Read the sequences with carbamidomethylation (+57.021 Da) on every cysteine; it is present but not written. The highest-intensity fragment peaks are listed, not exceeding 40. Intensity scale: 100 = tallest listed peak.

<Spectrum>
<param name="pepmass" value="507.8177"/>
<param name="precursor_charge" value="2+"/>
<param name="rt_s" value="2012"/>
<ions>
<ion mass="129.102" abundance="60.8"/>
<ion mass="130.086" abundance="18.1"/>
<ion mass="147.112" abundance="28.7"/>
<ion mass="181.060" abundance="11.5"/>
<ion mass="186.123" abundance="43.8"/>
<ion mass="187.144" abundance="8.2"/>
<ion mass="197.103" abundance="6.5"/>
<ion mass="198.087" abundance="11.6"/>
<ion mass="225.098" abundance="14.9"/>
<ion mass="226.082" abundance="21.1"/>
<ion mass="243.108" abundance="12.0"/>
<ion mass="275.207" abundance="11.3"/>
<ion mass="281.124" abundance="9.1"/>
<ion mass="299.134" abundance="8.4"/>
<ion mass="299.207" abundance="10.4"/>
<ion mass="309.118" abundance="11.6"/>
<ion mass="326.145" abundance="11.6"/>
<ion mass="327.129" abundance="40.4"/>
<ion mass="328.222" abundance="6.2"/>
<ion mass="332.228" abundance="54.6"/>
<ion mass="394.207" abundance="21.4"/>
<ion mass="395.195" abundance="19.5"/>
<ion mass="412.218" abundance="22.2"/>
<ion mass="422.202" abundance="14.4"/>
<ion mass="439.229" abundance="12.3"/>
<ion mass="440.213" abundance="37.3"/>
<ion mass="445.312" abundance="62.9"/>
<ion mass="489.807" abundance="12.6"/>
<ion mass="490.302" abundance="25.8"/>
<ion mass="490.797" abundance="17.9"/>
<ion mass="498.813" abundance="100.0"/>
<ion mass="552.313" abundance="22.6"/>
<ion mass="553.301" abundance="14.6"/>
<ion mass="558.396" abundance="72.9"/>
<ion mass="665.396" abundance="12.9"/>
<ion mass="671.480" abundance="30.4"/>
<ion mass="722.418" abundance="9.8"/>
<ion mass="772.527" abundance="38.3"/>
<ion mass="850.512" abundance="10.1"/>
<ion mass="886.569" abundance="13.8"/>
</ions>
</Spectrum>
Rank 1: QNTLLLGKK
Match probability: 0.99
Modifications: none | Elemental formula: C45H83N13O13 | Calculated mass: 1013.6233 Da | Precursor mass error: -2.4 ppm | Backbone bonds with an ion: 8 of 8 | Protein match: Alpha/beta-tubulin-N-acetyltransferase 9 (NAT9, Q9BTE0) | Location: 5-13 | Species: Homo sapiens | Neutral mass: 1013.621 Da
Peak identities:
* 498.813 = parent-18(2+)
* 558.396 = y5
* 445.312 = y4
* 129.102 = y1-18
* 332.228 = y3
* 186.123 = internal-GK
* 327.129 = b3-17
* 772.527 = y7
* 440.213 = b4-17
* 671.480 = y6
* 147.112 = y1
* 552.313 = b5-18
* 226.082 = b2-17
* 130.086 = y1-17
* 225.098 = b2-18
* 553.301 = b5-17
* 886.569 = y8
* 665.396 = b6-18
* 439.229 = b4-18
* 243.108 = b2
* 326.145 = b3-18
* 275.207 = y2
* 299.207 = internal-LGK
* 850.512 = b8-18
* 722.418 = b7-18
* 328.222 = internal-TLL

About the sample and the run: Sampled organism(s): Homo sapiens. Fragmentation was carried out by HCD.